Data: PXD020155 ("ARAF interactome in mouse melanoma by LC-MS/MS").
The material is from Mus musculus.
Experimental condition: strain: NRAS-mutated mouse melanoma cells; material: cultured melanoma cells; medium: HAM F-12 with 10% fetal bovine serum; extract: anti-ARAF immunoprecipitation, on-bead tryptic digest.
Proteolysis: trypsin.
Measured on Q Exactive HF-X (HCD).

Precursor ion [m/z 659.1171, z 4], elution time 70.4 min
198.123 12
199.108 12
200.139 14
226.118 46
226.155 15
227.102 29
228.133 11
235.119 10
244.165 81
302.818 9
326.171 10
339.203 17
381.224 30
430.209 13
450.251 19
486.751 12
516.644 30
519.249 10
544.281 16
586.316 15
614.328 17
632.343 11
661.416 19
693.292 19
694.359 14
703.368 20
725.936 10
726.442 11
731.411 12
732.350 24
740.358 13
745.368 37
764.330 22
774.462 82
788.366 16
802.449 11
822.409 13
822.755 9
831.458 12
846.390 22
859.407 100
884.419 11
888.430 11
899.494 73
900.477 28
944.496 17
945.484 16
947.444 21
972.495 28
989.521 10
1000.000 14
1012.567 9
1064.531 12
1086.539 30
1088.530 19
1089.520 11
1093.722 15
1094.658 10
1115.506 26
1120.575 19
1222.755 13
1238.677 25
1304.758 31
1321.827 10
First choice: AIRESGMNLNPEVEGTLIRVPIPK
Confidence: probable
Not ruled out: none in contention
Elemental formula: C115H197N33O35S
Precursor error: +0.8 ppm
Backbone bonds with an ion: 10 of 23
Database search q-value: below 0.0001
Protein: Ribosome-recycling factor, mitochondrial (Mrrf, Q9D6S7)
Neutral mass: 2632.439 Da
Residues the ladder does not order: A1-G6, E14-R19, V20-I22, P23-K24
Annotation:
mz,ion
244.165,y2
1222.755,y11
1321.827,y12
661.416,y12 2+
725.936,y13 2+
774.462,y14 2+
516.644,y14 3+
614.328,b6
745.368,b7
859.407,b8
430.209,b8 2+
972.495,b9
486.751,b9 2+
1086.539,b10
694.359,b19 3+
226.155,y2-H2O
944.496,a9
326.171,internal PEV
726.442,y13 2+ iso1
Likely also present: AVPQLQGYLRSQFSLTNGMYPHK, charge 4, m/z 659.59; its peaks: y3 381.224, y6 732.350, y7 846.390, y8 947.444